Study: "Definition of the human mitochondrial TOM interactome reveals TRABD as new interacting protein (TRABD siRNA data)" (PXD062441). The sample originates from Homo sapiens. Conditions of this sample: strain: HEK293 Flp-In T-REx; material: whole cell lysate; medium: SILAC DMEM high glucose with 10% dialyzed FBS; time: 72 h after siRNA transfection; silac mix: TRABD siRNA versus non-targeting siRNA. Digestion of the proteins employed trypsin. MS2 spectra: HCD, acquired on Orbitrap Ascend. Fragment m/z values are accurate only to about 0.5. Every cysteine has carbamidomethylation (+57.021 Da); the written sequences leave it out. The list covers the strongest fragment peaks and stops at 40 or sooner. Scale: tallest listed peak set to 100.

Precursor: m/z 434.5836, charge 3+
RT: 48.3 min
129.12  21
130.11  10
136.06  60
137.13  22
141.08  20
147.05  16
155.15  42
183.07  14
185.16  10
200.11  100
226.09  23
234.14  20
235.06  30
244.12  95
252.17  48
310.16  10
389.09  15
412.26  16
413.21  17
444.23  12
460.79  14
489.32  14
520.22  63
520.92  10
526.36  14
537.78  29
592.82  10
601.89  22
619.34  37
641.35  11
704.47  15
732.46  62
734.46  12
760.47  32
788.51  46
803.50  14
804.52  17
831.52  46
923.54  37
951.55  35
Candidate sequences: {"VYTIR[Label:13C(6)15N(4)]PYFPK[Label:13C(6)15N(2)]": 0.99}
Modified residues: a heavy SILAC label on R5 and a heavy SILAC label on K10
Calculated mass: 1300.7299 Da
Share of listed intensity explained: 36%
Bonds covered: 6 of 9
From protein: Protein O-GlcNAcase (OGA, O60502)
Position in protein: 714-723
Protein's organism: Homo sapiens
Measured neutral mass: 1300.729 Da
Order not shown by the fragments: T3-I4, R5-Y7
Ion assignments: y1 +K[Label:13C(6)15N(2)] at 155.15; y2 +P at 252.17; y3++ +F at 200.11; y6++ +R[Label:13C(6)15N(4)]PY at 413.21; y8++ +TI at 520.22; y9++ +Y at 601.89; y2-H2O at 234.14; y9-H2O++ at 592.82; a2 at 235.06; imm(Y) at 136.06